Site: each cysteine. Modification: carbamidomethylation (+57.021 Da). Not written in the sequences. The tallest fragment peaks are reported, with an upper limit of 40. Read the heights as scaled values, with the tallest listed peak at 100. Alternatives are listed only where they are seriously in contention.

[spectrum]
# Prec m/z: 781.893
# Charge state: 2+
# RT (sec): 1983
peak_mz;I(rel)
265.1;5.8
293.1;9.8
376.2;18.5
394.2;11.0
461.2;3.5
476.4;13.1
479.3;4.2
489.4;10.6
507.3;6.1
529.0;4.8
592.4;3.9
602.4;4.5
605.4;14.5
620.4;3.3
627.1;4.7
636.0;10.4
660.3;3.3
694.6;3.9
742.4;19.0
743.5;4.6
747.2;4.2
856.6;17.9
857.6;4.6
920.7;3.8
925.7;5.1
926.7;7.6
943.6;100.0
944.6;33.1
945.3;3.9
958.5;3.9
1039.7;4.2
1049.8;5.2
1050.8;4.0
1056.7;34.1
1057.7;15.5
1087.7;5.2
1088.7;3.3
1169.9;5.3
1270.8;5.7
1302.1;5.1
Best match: YETLISNHESTIR - confident
Mods: none; Chemical formula: C67H107N19O24; Backbone bonds with an ion: 8 of 12; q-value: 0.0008; Neutral mass: 1561.771 Da
What each peak is:
* 265.1 = a2
* 293.1 = b2
* 376.2 = b3-H2O
* 394.2 = b3
* 476.4 = y4
* 479.3 = a4
* 489.4 = b4-H2O
* 507.3 = b4
* 529.0 = y9²⁺
* 592.4 = a5
* 602.4 = b5-H2O
* 605.4 = y5
* 620.4 = b5
* 636.0 = y11²⁺
* 742.4 = y6
* 743.5 = y6 isotope
* 856.6 = y7
* 857.6 = y7 isotope
* 925.7 = y8-H2O
* 926.7 = y8-NH3
* 943.6 = y8
* 944.6 = y8 isotope
* 958.5 = b8
* 1039.7 = y9-NH3
* 1056.7 = y9
* 1057.7 = y9 isotope
* 1087.7 = b9
* 1088.7 = b9 isotope
* 1169.9 = y10
* 1270.8 = y11

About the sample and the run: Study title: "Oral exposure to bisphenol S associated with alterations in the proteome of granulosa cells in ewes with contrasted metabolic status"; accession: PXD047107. This one is from Ovis aries. Protein cleavage by trypsin. Instrument = LTQ Orbitrap Velos. Fragment m/z values are accurate only to about 0.5.